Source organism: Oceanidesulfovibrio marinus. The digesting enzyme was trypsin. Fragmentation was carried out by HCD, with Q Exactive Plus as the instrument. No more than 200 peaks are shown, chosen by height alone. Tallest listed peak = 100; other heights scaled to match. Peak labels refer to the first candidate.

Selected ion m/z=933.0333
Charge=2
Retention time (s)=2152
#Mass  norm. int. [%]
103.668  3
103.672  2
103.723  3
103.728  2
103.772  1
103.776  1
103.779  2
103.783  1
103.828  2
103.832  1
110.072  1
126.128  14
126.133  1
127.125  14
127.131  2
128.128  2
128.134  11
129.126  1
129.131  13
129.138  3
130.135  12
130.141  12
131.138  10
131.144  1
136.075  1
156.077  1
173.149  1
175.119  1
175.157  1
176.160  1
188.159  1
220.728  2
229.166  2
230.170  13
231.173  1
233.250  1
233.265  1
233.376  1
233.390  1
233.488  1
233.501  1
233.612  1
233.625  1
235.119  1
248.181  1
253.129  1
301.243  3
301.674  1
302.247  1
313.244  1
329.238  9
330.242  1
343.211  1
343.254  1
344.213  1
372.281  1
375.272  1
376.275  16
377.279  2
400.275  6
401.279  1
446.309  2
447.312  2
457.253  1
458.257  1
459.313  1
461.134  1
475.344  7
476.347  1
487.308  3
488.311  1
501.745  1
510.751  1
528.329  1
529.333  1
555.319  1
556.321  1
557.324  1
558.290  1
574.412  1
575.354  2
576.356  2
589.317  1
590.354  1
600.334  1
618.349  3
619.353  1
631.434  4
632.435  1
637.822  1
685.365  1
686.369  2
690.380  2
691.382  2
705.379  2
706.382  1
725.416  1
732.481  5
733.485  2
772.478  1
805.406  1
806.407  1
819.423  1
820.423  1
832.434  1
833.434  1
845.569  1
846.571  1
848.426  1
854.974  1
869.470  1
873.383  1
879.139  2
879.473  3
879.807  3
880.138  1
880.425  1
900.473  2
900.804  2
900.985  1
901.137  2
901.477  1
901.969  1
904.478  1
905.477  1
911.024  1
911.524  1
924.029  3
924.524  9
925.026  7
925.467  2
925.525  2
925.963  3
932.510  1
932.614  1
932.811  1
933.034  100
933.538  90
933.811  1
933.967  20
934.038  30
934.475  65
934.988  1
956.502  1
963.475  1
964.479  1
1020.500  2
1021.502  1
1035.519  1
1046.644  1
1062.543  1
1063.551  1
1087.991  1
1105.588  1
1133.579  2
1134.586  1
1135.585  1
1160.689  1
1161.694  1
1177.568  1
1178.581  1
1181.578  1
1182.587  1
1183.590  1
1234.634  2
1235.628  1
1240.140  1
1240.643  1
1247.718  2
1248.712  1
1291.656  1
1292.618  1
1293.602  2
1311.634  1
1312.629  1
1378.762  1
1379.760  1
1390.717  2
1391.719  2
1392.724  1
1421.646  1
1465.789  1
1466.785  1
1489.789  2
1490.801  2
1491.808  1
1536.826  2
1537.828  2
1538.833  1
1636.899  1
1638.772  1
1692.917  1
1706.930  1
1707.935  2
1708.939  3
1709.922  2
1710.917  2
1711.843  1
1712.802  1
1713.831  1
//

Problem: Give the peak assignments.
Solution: 376.275: y1 +K[+229.1629], 475.344: y2 +V, 574.412: y3 +V, 631.434: y4 +G, 732.481: y5 +T, 845.569: y6 +I, 1046.644: y8 +NS, 1160.689: y9 +N, 1247.718: y10 +S, 1378.762: y11 +M, 1465.789: y12 +S, 1536.826: y13 +A, 329.238: b1 +[+229.1629]-V, 400.275: b2 +A, 487.308: b3 +S, 618.349: b4 +M, 705.379: b5 +S, 819.423: b6 +N, 1020.500: b8 +NS, 1133.579: b9 +I, 1234.634: b10 +T, 1291.656: b11 +G, 1390.717: b12 +V, 1489.789: b13 +V, 600.334: b4-H2O, 301.243: a1, 372.281: a2, 459.313: a3, 590.354: a4, 1105.588: a9, 924.029: prec-H2O²⁺, 924.524: prec-NH3²⁺, 933.034: prec²⁺, 230.170: intact tag, 126.128: reporter, 126.133: reporter, 127.125: reporter, 127.131: reporter, 128.128: reporter, 128.134: reporter, 129.126: reporter, 129.131: reporter, 129.138: reporter, 130.135: reporter, 130.141: reporter, 131.138: reporter, 131.144: reporter, 231.173: intact tag isotope, 302.247: a1 isotope, 330.242: b1 isotope, 377.279: y1 isotope, 401.279: b2 isotope, 476.347: y2 isotope, 488.311: b3 isotope, 619.353: b4 isotope, 632.435: y4 isotope, 706.382: b5 isotope, 733.485: y5 isotope, 820.423: b6 isotope, 846.571: y6 isotope, 925.026: prec-NH3²⁺ isotope, 925.525: prec-NH3²⁺ 2nd isotope, 933.538: prec²⁺ isotope, 934.038: prec²⁺ 2nd isotope, 1021.502: b8 isotope, 1134.586: b9 isotope, 1135.585: b9 2nd isotope, 1161.694: y9 isotope, 1235.628: b10 isotope, 1248.712: y10 isotope, 1379.760: y11 isotope, 1391.719: b12 isotope, 1392.724: b12 2nd isotope, 1466.785: y12 isotope, 1490.801: b13 isotope, 1491.808: b13 2nd isotope, 1537.828: y13 isotope, 1538.833: y13 2nd isotope

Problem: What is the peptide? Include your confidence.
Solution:
1. [+229.1629]-VASMSNNSITGVVK[+229.1629] (prob. 99%)

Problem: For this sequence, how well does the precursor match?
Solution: Theoretical m/z 933.0320; mass error +1.4 ppm.

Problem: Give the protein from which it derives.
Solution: Chemotaxis protein CheV (E8L03_12295, A0ABX6NHC1), residues 132 to 145; it is shared, with other genes numbering 1.